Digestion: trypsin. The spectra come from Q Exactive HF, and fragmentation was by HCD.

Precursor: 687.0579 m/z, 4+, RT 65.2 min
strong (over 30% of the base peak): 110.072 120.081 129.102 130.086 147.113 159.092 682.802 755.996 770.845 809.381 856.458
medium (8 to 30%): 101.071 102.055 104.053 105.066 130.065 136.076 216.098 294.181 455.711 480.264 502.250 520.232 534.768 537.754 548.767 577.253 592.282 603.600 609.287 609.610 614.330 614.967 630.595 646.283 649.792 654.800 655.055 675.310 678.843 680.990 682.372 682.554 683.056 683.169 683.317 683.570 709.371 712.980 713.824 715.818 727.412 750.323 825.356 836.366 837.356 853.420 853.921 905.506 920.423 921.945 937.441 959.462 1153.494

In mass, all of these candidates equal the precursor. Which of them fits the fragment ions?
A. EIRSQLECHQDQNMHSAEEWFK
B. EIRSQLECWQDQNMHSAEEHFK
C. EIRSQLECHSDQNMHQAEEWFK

Which one? C, EIRSQLECHSDQNMHQAEEWFK.

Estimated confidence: 99%
Peaks accounted for: 101.07 Q immonium | 102.06 a1 | 104.05 M immonium | 110.07 H immonium | 120.08 F immonium | 129.10 y1-18 | 130.09 y1-17 | 147.11 y1 | 159.09 W immonium | 216.10 int(SQ) | 294.18 y2 | 480.26 y3 | 537.75 y8^2 | 548.77 b9^2 | 592.28 b10^2 | 603.60 b15^3 | 614.33 b5 | 630.60 y15^3 | 646.28 b16^3 | 649.79 b11^2 | 654.80 y21^4 | 655.06 y21^4 M+1 | 682.55 p-18^4 | 682.80 p-17^4 | 683.06 p-17^4 M+1 | 712.98 b18^3 | 713.82 b12^2 | 715.82 y11-17^2 | 727.41 b6 | 756.00 b19^3 | 770.85 b13^2 | 809.38 y6 | 825.36 y13^2 | 836.37 b14^2 | 856.46 b7 | 920.42 y7-17 | 937.44 y7 | 959.46 b8